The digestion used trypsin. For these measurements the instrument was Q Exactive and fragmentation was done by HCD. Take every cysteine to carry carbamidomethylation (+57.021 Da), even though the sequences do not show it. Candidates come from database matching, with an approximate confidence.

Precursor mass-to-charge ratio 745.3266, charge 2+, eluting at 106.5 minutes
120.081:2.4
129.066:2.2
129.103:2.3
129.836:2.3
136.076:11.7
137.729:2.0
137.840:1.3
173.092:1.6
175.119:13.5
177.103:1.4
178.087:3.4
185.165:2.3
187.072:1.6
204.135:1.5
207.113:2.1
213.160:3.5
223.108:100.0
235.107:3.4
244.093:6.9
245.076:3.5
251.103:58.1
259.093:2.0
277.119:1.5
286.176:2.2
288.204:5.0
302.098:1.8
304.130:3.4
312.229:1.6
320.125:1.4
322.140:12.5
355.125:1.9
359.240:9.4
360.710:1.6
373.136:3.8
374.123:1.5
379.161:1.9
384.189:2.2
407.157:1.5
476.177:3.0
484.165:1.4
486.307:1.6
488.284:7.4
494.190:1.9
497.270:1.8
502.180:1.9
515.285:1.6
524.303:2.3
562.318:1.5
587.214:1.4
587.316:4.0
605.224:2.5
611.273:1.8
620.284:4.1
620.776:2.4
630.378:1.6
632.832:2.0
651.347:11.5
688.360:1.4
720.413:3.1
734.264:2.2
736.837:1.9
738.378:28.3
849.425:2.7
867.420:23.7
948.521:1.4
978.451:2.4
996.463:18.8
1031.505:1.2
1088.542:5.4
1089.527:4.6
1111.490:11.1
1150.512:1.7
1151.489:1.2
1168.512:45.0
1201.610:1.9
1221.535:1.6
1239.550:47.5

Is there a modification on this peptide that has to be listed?
Modifications to report: none.

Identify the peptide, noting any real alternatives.
SYAGDEESYEAIR - near certain

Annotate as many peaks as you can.
129.066  internal-AG
136.076  immonium Y
175.119  y1
207.113  internal-YA-CO
223.108  a2
235.107  internal-YA
244.093  internal-AGD
245.076  internal-DE
251.103  b2
259.093  internal-EE
288.204  y2
302.098  internal-GDE
304.130  b3-H2O
322.140  b3
359.240  y3
373.136  internal-AGDE
374.123  internal-DEE
379.161  b4
407.157  internal-YAGD
476.177  b5-H2O
488.284  y4
494.190  b5
605.224  b6-H2O
611.273  y11-H2O++
620.284  y11++
651.347  y5
734.264  b7-H2O
738.378  y6
867.420  y7
978.451  y8-H2O
996.463  y8
1111.490  y9
1150.512  y10-H2O
1151.489  y10-NH3
1168.512  y10
1221.535  y11-H2O
1239.550  y11

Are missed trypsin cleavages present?
None were missed.

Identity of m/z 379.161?
The m/z 379.161 peak is b4, meaning the first 4 residues (SYAG), charge 1+.